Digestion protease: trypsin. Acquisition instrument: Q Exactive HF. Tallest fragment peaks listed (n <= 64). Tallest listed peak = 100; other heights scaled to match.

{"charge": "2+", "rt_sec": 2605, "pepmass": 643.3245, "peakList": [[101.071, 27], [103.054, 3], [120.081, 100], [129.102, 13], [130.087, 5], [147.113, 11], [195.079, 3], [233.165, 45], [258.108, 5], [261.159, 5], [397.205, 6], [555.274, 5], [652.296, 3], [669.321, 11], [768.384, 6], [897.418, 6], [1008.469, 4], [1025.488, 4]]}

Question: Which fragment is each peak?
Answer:
147.113 → y1 +K
397.205 → y3 +SY
555.274 → y5 +GT
669.321 → y6 +N
768.384 → y7 +V
897.418 → y8 +E
1025.488 → y9 +Q
261.159 → b2 +FL
129.102 → y1-H2O
130.087 → y1-NH3
652.296 → y6-NH3
1008.469 → y9-NH3
233.165 → a2
258.108 → internal QE
101.071 → immonium Q
120.081 → immonium F

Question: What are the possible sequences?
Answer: FLQEVNGTSYK
Estimated confidence: 0.99
Alternative assignments: -

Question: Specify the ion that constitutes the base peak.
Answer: At m/z 120.081 the ion is immonium F, which denotes the immonium ion of phenylalanine.

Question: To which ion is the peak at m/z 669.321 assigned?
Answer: mz=669.321; ion=y6; description=the last 6 residues (NGTSYK), charge 1+

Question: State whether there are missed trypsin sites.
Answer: Zero.

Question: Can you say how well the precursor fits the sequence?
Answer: The calculated m/z equals 643.3248; accordingly, the error equals -0.4 ppm.